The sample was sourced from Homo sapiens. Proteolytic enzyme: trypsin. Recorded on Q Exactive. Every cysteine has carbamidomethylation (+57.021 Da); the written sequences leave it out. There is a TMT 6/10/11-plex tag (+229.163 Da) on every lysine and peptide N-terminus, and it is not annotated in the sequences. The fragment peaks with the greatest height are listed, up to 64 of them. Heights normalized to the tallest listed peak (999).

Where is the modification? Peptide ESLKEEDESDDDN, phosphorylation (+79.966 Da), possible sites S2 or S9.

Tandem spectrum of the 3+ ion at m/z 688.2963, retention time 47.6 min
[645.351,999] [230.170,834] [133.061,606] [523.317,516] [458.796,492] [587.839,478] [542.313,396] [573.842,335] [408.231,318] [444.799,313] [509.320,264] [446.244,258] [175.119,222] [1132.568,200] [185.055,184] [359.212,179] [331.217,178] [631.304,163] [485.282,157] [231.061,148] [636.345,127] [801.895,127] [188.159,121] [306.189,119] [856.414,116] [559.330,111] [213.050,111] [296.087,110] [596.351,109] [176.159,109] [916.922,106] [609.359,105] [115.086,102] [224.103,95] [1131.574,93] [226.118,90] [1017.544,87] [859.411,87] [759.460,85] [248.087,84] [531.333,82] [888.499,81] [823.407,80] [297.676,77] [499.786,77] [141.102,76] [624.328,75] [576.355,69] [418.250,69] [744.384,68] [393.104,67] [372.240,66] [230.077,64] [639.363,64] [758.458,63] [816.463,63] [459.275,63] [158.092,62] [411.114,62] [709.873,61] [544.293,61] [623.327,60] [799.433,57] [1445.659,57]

b4(2+) at 458.796, b5(2+) at 523.317 and b7(2+) at 645.351: consistent with S9, not with S2. The modification is assigned to S9: ESLKEEDES[+79.9663]DDDN.

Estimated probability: 0.99
Assignments: b7(2+) 645.351, cleaved tag 230.170, y1 133.061, b5(2+) 523.317, b4(2+) 458.796, b6(2+) 587.839, b2 446.244, b1 359.212, a1 331.217, y2-NH3 231.061, b7-H2O(2+) 636.345, b10-H3PO4(2+) 801.895, b3 559.330, b12-H3PO4(2+) 916.922, b11-H3PO4(2+) 859.411, y2 248.087, a3 531.333, a2 418.250, b9-H3PO4(2+) 744.384, y2-H2O 230.077, b8(2+) 709.873